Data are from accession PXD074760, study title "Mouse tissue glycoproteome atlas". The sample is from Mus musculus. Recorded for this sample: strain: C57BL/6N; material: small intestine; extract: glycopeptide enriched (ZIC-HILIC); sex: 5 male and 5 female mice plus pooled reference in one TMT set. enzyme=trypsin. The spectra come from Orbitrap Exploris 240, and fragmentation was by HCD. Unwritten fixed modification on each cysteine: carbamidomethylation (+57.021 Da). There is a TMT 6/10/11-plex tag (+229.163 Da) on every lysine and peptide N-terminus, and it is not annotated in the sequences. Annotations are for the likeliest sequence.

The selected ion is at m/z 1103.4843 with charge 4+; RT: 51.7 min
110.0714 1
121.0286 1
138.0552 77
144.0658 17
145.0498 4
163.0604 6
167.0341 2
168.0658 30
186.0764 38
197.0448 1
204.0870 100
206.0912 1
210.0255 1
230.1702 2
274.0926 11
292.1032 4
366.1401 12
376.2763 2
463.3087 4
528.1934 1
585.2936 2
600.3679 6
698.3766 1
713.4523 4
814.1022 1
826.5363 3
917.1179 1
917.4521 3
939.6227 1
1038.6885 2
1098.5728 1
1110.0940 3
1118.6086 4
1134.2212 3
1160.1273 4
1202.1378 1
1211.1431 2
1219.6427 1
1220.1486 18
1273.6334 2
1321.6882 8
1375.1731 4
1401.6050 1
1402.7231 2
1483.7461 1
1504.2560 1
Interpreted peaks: no ion series assigned
What it could be: no peptide assigned